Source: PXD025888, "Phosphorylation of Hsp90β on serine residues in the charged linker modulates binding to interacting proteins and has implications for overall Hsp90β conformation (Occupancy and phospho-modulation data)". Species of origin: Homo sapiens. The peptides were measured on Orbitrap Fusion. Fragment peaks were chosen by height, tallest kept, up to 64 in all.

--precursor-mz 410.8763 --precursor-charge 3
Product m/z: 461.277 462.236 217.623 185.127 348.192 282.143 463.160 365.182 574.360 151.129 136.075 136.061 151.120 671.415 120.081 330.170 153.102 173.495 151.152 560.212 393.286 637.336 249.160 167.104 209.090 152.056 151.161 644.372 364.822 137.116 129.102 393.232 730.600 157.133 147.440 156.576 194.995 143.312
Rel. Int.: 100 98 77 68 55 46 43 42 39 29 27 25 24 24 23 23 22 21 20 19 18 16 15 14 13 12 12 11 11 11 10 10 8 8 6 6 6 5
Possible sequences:
1. DR(+10)T(ph)PPLLYR(+10)	99%
Modified residues: a heavy SILAC label on R2, phosphorylation on T3 and a heavy SILAC label on R9; Calculated mass: 1229.6073 Da; Explained intensity: 56%; Bonds covered: 7 of 8; Protein match: RNA-binding protein 15 (RBM15, Q96T37); Protein positions: 566-574; Species: Homo sapiens; Measured neutral mass: 1229.607 Da; Order taken from the database: D1-R2
Ion assignments:
m/z 136.075: imm. Y
m/z 185.127: y1
m/z 282.143: b2
m/z 348.192: y2
m/z 365.182: b3-H3PO4
m/z 393.232: b7-H3PO4 2+
m/z 461.277: y3
m/z 462.236: b4-H3PO4
m/z 463.160: b3
m/z 560.212: b4
m/z 574.360: y4
m/z 671.415: y5